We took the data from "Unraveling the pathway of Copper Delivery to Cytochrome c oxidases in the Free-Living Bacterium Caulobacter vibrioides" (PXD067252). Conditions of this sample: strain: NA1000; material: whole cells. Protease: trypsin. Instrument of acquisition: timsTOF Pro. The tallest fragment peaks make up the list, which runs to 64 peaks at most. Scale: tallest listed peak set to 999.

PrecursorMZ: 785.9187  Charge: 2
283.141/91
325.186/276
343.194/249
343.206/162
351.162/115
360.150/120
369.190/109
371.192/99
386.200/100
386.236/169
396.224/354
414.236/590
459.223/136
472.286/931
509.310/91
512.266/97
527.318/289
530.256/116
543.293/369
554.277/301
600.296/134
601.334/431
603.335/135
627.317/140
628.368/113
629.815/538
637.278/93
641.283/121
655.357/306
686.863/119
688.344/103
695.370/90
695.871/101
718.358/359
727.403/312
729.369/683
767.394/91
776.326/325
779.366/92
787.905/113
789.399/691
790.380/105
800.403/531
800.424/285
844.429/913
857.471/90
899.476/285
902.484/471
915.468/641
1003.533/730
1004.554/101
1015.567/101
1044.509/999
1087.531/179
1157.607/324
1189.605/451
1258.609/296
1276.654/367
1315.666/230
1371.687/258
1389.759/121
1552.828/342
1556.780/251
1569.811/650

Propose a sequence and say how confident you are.
AIASAIEAGWEPLSR [high]

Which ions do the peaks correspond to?
325.186 b4-H2O; 343.194 b4; 371.192 internal IEAG; 396.224 b5-H2O; 414.236 b5; 472.286 y4; 509.310 b6-H2O; 527.318 b6; 601.334 y5; 727.403 b8; 844.429 y7; 915.468 y8; 1044.509 y9; 1157.607 y10; 1315.666 y12

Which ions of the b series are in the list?
b4, b5, b6 and b8.

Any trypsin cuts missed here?
No.